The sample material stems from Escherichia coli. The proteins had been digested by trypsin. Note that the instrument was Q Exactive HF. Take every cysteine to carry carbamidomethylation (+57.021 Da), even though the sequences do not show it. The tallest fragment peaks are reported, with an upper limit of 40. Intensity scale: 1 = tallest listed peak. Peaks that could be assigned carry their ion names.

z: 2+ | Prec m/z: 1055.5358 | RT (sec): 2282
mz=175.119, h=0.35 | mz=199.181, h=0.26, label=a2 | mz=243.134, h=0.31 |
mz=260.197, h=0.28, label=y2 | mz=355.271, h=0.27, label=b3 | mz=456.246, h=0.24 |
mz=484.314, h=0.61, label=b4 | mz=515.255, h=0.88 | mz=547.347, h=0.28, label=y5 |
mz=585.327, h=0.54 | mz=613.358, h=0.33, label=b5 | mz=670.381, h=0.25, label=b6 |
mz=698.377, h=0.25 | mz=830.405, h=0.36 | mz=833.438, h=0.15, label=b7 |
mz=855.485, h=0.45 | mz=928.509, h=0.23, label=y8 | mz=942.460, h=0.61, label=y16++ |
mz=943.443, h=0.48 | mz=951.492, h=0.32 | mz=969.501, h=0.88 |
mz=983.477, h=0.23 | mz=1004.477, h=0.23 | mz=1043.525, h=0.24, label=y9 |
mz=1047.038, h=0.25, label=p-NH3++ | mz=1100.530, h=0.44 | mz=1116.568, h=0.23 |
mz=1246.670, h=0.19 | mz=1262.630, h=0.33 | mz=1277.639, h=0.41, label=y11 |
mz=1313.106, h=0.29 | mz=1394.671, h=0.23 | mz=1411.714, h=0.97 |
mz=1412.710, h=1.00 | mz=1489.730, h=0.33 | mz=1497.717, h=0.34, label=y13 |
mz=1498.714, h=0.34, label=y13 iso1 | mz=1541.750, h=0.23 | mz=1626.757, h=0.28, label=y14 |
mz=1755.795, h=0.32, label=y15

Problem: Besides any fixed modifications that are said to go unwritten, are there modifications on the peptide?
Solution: The answer is no.

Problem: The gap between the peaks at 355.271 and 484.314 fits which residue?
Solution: Observed 129.043, residue mass 129.043, matched to glutamate (E).

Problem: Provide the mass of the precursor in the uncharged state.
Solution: The neutral mass is 2109.057 Da, from (m/z − 1.00728) × 2.

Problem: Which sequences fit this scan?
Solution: LLKEEGYSFDFAYTSVLK (firm)

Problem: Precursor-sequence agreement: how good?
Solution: The calculated m/z comes out at 1055.5408, for an error of -4.7 ppm.

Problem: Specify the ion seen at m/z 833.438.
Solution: At m/z 833.438: b7, corresponding to the first 7 residues (LLKEEGY), charge 1+.